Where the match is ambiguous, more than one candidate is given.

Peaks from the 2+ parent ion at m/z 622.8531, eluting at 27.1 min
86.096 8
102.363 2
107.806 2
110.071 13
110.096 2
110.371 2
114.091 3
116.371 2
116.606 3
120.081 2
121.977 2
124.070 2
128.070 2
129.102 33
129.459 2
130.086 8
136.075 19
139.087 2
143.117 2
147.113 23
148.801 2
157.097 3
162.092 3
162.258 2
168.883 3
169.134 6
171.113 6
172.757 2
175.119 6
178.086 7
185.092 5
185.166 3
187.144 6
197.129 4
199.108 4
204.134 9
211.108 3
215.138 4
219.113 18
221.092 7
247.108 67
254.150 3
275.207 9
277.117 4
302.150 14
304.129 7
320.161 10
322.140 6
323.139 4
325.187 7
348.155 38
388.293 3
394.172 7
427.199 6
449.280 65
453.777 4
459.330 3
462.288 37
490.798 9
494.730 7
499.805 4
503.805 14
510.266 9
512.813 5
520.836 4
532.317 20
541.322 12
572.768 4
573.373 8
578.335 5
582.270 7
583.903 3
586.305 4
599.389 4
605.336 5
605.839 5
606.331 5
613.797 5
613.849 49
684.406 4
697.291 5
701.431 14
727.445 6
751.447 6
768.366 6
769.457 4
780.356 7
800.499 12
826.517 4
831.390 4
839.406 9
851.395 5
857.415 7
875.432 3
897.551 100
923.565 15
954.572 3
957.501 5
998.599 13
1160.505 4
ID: (+26.02)-YGTPVQNALKK, medium
Precursor neutral mass: 1243.692 Da
Assigned peaks: 147.113 -> y1+, 275.207 -> y2+, 388.293 -> y3+, 459.330 -> y4+, 573.373 -> y5+, 701.431 -> y6+, 800.499 -> y7+, 897.551 -> y8+, 449.280 -> y8++, 998.599 -> y9+, 499.805 -> y9++, 247.108 -> b2+, 348.155 -> b3+, 857.415 -> b8+, 129.102 -> y1-H2O+, 130.086 -> y1-NH3+, 684.406 -> y6-NH3+, 490.798 -> y9-H2O++, 427.199 -> b4-H2O+, 768.366 -> b7-H2O+, 839.406 -> b8-H2O+, 162.092 -> a1+, 219.113 -> a2+, 320.161 -> a3+, 613.849 -> p-H2O++, 169.134 -> PV-CO internal, 171.113 -> TP-CO internal, 197.129 -> PV internal, 199.108 -> TP internal, 325.187 -> PVQ internal, 510.266 -> PVQNA internal, 86.096 -> immonium L/I, 136.075 -> immonium Y

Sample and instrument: Material from Prevotella intermedia ATCC 25611 = DSM 20706 was analysed. Sample conditions: strain: ATCC 25611. The proteins were cleaved with trypsin. The instrument in this experiment was Orbitrap Fusion Lumos.